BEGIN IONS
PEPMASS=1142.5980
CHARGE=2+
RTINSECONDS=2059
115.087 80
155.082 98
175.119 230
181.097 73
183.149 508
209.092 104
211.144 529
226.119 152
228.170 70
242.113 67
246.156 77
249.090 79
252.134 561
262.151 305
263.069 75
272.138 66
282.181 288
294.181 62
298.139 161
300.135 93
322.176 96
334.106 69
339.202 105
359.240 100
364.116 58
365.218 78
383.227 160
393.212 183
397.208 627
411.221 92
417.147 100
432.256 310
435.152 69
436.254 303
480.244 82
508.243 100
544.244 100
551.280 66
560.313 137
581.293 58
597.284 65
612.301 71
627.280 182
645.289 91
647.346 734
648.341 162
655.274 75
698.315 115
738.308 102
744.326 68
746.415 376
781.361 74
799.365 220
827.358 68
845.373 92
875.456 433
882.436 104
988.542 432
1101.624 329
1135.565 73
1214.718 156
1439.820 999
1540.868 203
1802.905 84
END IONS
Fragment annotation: nothing assigned
Call: no reliable match
Precursor neutral mass: 2283.181 Da

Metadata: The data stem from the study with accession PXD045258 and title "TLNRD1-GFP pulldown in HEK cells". Sample source (organism): Homo sapiens. Sample conditions: strain: HEK293T; material: cell lysate; genotype: transient expression of GFP-TLNRD1; treatment: GFP-TLNRD1 bait; medium: DMEM with 10% fetal bovine serum; extract: GFP-Trap pulldown. The protein sample was treated with trypsin for digestion. These are HCD spectra acquired on Orbitrap Fusion Lumos.